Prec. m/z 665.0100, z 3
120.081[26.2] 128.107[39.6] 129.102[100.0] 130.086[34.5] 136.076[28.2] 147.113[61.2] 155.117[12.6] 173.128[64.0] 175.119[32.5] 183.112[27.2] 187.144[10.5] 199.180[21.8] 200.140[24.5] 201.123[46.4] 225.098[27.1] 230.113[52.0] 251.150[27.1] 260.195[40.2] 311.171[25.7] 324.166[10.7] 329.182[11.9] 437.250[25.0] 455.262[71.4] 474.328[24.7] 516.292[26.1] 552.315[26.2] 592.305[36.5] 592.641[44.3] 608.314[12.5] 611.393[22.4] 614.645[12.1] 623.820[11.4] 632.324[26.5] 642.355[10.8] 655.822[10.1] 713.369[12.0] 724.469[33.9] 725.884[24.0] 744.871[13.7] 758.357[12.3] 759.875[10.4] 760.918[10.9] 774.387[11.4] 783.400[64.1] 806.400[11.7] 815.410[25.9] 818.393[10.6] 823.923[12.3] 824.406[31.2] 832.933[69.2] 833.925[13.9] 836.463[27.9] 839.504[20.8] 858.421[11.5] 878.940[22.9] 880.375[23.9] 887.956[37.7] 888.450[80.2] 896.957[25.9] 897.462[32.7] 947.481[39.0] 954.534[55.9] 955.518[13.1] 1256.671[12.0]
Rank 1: VTQVDGHSSKN(+0.98)DIHTLLK
Match probability: 0.90
Chemical formula: C85H141N25O30 | Calculated mass: 1992.0276 Da | Precursor error: -9.7 ppm | Backbone bonds with an ion: 14 of 17 | Protein match: Eukaryotic translation elongation factor 1 epsilon-1 (EEF1E1, O43324) | Position in protein: 79-96 | Taxon: Homo sapiens | Observed mass: 1992.008 Da
Annotation:
120.081[26.2](unassigned) 128.107[39.6](unassigned) 129.102[100.0](y_1-H2O) 130.086[34.5](y_1-NH3) 136.076[28.2](unassigned) 147.113[61.2](y_1) 155.117[12.6](unassigned) 173.128[64.0](a_2) 175.119[32.5](unassigned) 183.112[27.2](b_2-H2O) 187.144[10.5](y_3(2+)) 199.180[21.8](unassigned) 200.140[24.5](unassigned) 201.123[46.4](b_2) 225.098[27.1](internal-HS) 230.113[52.0](internal-TQ) 251.150[27.1](internal-IH) 260.195[40.2](y_2) 311.171[25.7](b_3-H2O) 324.166[10.7](unassigned) 329.182[11.9](b_3) 437.250[25.0](unassigned) 455.262[71.4](unassigned) 474.328[24.7](y_4) 516.292[26.1](unassigned) 552.315[26.2](unassigned) 592.305[36.5](unassigned) 592.641[44.3](unassigned) 608.314[12.5](unassigned) 611.393[22.4](y_5) 614.645[12.1](unassigned) 623.820[11.4](unassigned) 632.324[26.5](unassigned) 642.355[10.8](unassigned) 655.822[10.1](unassigned) 713.369[12.0](unassigned) 724.469[33.9](y_6) 725.884[24.0](y_13(2+)) 744.871[13.7](unassigned) 758.357[12.3](unassigned) 759.875[10.4](unassigned) 760.918[10.9](unassigned) 774.387[11.4](y_14-H2O(2+)) 783.400[64.1](y_14(2+)) 806.400[11.7](unassigned) 815.410[25.9](unassigned) 818.393[10.6](unassigned) 823.923[12.3](y_15-H2O(2+)) 824.406[31.2](unassigned) 832.933[69.2](y_15(2+)) 833.925[13.9](unassigned) 836.463[27.9](unassigned) 839.504[20.8](y_7) 858.421[11.5](b_16-H2O(2+)) 878.940[22.9](unassigned) 880.375[23.9](unassigned) 887.956[37.7](y_16-H2O(2+)) 888.450[80.2](y_16-NH3(2+)) 896.957[25.9](y_16(2+)) 897.462[32.7](y_16(2+) isotope) 947.481[39.0](y_17(2+)) 954.534[55.9](y_8) 955.518[13.1](unassigned) 1256.671[12.0](y_11)

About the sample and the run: The analysed material came from Homo sapiens. Sample details: run type: fraction series; strain: HEK293; material: cells; dose: 250 µg peptide; fraction: 06. The enzyme used for digestion was trypsin. The spectra were recorded with HCD fragmentation.